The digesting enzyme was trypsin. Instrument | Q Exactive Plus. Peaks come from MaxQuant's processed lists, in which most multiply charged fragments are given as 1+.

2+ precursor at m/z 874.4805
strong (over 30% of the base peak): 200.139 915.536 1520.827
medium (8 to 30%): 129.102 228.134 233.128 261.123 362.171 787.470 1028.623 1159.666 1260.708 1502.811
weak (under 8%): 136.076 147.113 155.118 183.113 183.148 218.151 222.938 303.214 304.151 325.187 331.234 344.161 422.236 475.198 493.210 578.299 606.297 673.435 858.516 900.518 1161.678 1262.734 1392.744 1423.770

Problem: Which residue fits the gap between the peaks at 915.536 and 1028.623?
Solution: Here the gap is 113.087, a match for leucine or isoleucine (L/I) with its residue mass of 113.084.

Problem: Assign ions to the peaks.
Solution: 1520.827 -> y(14); 200.139 -> a(2); 915.536 -> y(9); 1260.708 -> y(12); 362.171 -> internal PYT; 1028.623 -> y(10); 233.128 -> internal PY-CO; 1159.666 -> y(11); 261.123 -> internal PY; 1502.811 -> y(14)-H2O; 228.134 -> b(2); 129.102 -> y(1)-H2O; 493.210 -> internal PYTM; 1423.770 -> y(13); 344.161 -> internal PYT-H2O; 858.516 -> y(8); 673.435 -> y(6); 136.076 -> Y immonium; 147.113 -> y(1); 606.297 -> internal PYTML; 303.214 -> y(2); 325.187 -> b(3)

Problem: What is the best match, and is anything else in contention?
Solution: NIPYTMLGANGSILRK (secure, 99%)

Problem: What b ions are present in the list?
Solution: b2 and b3.

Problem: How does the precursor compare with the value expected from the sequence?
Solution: +0.8 ppm, based on a calculated m/z of 874.4798.